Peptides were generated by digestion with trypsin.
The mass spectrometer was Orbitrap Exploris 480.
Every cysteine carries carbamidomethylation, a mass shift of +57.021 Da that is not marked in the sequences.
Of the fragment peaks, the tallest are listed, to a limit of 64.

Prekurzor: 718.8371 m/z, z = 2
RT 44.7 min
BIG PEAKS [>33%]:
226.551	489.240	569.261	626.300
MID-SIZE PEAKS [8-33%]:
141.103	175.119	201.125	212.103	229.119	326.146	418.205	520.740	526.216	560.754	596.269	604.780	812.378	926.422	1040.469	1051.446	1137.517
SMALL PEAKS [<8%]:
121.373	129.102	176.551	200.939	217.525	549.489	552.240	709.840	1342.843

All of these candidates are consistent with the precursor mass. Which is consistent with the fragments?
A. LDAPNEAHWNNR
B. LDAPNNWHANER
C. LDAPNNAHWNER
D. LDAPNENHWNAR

Which one? B, LDAPNNWHANER. b and y ions matched to peaks: 8 for A, 12 for B, 10 for C and 9 for D.

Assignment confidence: 0.99
Matched peaks: 569.261 is y9++; 626.300 is y5; 489.240 is y4; 1137.517 is y9; 229.119 is b2; 604.780 is y10++; 812.378 is y6; 175.119 is y1; 926.422 is y7; 520.740 is y8++; 560.754 is y9-NH3++; 212.103 is internal PN; 418.205 is y3; 1040.469 is y8; 201.125 is a2; 596.269 is y10-NH3++; 326.146 is internal PNN; 709.840 is p-H2O++